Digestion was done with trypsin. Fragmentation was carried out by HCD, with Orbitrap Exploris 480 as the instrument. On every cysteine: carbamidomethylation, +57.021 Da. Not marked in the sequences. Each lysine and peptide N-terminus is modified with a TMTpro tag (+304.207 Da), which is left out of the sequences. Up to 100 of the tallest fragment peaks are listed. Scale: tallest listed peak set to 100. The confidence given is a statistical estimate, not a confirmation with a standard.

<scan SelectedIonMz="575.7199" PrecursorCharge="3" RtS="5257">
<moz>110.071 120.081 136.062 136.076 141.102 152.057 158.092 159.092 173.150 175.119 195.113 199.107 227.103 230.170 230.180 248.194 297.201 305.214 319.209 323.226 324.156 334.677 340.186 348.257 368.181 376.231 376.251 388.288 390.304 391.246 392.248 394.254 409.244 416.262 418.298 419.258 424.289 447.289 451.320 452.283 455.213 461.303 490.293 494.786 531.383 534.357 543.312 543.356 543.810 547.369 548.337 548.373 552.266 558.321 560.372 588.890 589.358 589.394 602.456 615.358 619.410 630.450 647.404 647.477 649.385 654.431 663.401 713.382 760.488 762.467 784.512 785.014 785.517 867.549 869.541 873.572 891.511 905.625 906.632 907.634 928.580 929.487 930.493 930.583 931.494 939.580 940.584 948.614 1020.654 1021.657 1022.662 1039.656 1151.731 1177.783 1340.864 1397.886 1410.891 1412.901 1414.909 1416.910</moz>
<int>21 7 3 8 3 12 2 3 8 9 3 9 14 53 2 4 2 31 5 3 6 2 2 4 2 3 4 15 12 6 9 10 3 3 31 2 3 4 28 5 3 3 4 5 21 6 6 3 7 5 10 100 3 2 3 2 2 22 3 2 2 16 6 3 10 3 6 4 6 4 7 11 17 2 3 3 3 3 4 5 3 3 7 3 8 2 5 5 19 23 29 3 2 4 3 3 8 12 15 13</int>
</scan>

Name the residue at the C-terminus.
Lysine, symbol K.

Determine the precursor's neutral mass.
Neutral mass = 3 × (m/z − 1.00728) = 1724.138 Da.

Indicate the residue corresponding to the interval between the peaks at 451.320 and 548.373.
Observed 97.053, residue mass 97.053, matched to proline (P).

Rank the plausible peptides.
LLVKDPK
How sure: 99%
Other contenders: -

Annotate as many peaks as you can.
y2 (548.373); whole tag (305.214); b1 (418.298); y1 (451.320); b5(2+) (589.394); b2 (531.383); b3 (630.450); a1 (390.304); int. LVKD (760.488); int. VKD (647.404); y3 (663.401); b5 (1177.783); y6(2+) (654.431); a3 (602.456)

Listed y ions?
y1, y2, y3 and y6.

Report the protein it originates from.
Death-associated protein kinase 1 (DAPK1, P53355), residues 255 to 261; it is shared, with other genes numbering 1.

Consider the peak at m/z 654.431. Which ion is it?
The peak at m/z 654.431 is y6(2+): the last 6 residues (LVKDPK), charge 2+.